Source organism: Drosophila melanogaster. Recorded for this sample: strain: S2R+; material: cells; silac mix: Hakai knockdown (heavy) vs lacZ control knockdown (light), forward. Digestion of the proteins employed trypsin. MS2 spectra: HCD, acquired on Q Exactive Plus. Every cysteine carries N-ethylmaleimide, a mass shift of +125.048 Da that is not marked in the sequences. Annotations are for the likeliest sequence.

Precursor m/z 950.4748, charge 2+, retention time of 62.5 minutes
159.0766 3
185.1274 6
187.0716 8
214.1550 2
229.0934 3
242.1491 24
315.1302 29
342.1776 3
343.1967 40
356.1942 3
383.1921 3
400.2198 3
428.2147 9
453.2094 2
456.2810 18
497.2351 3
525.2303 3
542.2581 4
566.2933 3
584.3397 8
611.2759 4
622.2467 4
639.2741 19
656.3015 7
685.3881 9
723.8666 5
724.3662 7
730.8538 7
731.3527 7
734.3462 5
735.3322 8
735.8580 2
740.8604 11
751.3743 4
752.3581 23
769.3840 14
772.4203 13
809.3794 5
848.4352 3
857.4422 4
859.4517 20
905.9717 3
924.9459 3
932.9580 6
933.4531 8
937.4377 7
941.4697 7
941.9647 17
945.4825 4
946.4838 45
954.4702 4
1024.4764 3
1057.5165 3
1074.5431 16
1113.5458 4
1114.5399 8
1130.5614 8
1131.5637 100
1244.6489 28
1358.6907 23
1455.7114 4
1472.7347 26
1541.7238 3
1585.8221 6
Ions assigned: y1 +R[+10.0083] (185.1274); y2 +G (242.1491); y3 +T (343.1967); y4 +I (456.2810); y5 +Q (584.3397); y6 +T (685.3881); y7 +S (772.4203); y8 +S (859.4517); y9 +S (946.4838); y10 +Q (1074.5431); y11 +G (1131.5637); y12 +L (1244.6489); y13 +N (1358.6907); y14 +N (1472.7347); y15 +L (1585.8221); y16^2+ +Q (857.4422); b2 +GE (187.0716); b3 +Q (315.1302); b4 +L (428.2147); b5 +N (542.2581); b6 +N (656.3015); b7 +L (769.3840); b9 +GQ (954.4702); y10-NH3 (1057.5165); y11-H2O (1113.5458); y11-NH3 (1114.5399); y14-NH3 (1455.7114); y16-H2O^2+ (848.4352); b5-NH3 (525.2303); b6-NH3 (639.2741); b7-H2O (751.3743); b7-NH3 (752.3581); b8-NH3 (809.3794); b9-NH3 (937.4377); b10-NH3 (1024.4764); a2 (159.0766); a4 (400.2198); precursor-H2O^2+ (941.4697); precursor-NH3^2+ (941.9647); internal NN (229.0934); internal LNN (342.1776); internal QLN (356.1942)
Leading candidate: GEQLNNLGQSSSTQITGR[+10.0083]
Probability correct: 0.99
Modified residues: a heavy SILAC label on R18 | Chemical formula: C69[13C]6H128N22[15N]4O31 | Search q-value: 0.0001 | Measured neutral mass: 1898.935 Da | Residues the ladder does not order: G1-E2